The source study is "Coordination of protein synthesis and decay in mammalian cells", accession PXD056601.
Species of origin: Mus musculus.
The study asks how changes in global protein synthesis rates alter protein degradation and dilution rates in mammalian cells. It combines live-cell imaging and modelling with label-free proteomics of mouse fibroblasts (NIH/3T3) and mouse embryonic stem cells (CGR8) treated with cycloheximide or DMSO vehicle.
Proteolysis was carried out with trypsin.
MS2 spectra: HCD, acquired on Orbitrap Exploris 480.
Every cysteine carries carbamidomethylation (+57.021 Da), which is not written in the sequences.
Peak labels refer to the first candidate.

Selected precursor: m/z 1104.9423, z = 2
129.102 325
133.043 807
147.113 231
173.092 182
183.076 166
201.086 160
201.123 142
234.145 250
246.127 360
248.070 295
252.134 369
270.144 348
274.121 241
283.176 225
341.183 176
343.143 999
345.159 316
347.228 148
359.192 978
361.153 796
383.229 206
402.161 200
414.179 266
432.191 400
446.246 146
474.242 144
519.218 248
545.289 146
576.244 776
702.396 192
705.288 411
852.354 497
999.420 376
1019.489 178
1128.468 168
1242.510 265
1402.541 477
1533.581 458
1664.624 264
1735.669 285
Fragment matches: 147.113 y1 +K | 359.192 y3 +PD | 519.218 y4 +C | 576.244 y5 +G | 705.288 y6 +E | 852.354 y7 +F | 999.420 y8 +F | 1128.468 y9 +E | 1242.510 y10 +N | 1402.541 y11 +C | 1533.581 y12 +M | 1664.624 y13 +M | 1735.669 y14 +A | 201.123 b2 +LS | 361.153 b3 +C | 474.242 b4 +I | 129.102 y1-H2O | 341.183 y3-H2O | 343.143 b3-H2O | 446.246 a4 | 246.127 int CI-CO | 248.070 int SC | 274.121 int CI | 345.159 int CIA | 432.191 int SCIA | 133.043 Imm-C(cam)
Top candidate: LSCIAMMCNEFFEGCPDK
Estimated confidence: very high, 99%
PTMs: only the fixed ones
Elemental formula: C92H141N23O30S5
Calculated mass: 2207.8818 Da
Matched intensity: 78%
Protein match: Protein S100-A4 (S100a4, P07091)
Residues: 79-96
Species: Mus musculus
Specificity: one end was not made by the enzyme
Residues whose order the peaks leave open: L1-S2, P16-D17